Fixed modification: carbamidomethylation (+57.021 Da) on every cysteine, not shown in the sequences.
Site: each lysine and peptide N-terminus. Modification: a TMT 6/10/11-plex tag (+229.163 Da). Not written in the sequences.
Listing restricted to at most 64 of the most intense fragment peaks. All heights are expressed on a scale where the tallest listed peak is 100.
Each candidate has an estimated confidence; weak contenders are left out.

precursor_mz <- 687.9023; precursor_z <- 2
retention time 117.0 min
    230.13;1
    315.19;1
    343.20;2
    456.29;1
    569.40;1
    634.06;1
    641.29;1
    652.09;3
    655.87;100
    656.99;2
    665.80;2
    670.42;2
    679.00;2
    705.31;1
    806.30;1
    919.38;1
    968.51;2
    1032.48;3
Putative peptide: ILLTPM(+15.99)AAGSR (fairly high, 90%)
PTMs: oxidation on M6
Monoisotopic mass: 1373.7904 Da
Intensity explained: 9%
Protein match: Collagen alpha-1(XII) chain (Col12a1, Q60847)
Position in protein: 366-376
Precursor neutral mass: 1373.790 Da
Stretches of unproven order: P5-R11
Peaks accounted for:
  315.19 a1
  343.20 b1
  456.29 b2
  569.40 b3
  670.42 b4
  1032.48 y10

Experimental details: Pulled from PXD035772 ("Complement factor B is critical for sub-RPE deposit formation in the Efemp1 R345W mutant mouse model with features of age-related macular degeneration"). Material from Mus musculus was analysed. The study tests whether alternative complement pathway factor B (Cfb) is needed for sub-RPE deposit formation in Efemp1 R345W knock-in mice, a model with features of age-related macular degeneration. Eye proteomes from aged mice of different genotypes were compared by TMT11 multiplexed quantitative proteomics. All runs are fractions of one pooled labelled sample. The proteins were cleaved with trypsin. Spectra from Orbitrap Fusion Lumos, fragmentation method CID. The fragment scans are low resolution (about ±0.5 m/z).